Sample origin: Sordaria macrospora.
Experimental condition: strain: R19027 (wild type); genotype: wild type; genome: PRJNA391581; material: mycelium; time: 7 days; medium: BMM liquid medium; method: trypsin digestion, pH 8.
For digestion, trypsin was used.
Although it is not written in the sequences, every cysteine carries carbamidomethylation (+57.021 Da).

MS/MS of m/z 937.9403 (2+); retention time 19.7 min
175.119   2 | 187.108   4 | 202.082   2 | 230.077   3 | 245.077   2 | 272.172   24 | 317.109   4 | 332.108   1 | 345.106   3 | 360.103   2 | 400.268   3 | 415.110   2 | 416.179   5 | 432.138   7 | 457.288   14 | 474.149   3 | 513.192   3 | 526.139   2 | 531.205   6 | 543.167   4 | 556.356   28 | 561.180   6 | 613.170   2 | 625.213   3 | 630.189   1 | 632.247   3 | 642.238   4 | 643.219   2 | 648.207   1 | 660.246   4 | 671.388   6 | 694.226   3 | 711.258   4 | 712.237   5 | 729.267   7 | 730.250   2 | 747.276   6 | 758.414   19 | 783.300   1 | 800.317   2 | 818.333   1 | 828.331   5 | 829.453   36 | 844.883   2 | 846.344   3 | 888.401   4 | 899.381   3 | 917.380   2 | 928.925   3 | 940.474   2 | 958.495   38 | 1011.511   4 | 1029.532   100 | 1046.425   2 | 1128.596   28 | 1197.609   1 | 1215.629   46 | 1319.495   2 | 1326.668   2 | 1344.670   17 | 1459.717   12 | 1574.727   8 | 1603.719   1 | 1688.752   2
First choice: VSNDDESVAEASDVGKPR 99%
Modifications: none; Chemical formula: C75H123N23O33; Explained intensity: 93%; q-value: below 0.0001; Source protein: K Homology domain-containing protein (SMACR_06322, A0A8S9A2Y0); Order not fixed by the main ion series: none
Identified fragments:
  175.12 y1
  187.11 b2
  202.08 internal-SN
  230.08 internal-ND
  245.08 internal-DE
  272.17 y2
  317.11 internal-SND
  332.11 internal-DES
  345.11 internal-NDD
  360.10 internal-DDE
  400.27 y3
  416.18 b4
  432.14 internal-SNDD
  457.29 y4
  474.15 internal-NDDE
  513.19 b5-H2O
  531.21 b5
  556.36 y5
  632.25 a6
  642.24 b6-H2O
  643.22 b6-NH3
  660.25 b6
  671.39 y6
  729.27 b7-H2O
  730.25 b7-NH3
  747.28 b7
  758.41 y7
  828.33 b8-H2O
  829.45 y8
  844.88 y16²⁺
  846.34 b8
  888.40 y17²⁺
  899.38 b9-H2O
  917.38 b9
  928.93 precursor-H2O²⁺
  940.47 y9-H2O
  958.50 y9
  1011.51 y10-H2O
  1029.53 y10
  1046.43 b10
  1128.60 y11
  1197.61 y12-H2O
  1215.63 y12
  1326.67 y13-H2O
  1344.67 y13
  1459.72 y14
  1574.73 y15
  1603.72 b16
  1688.75 y16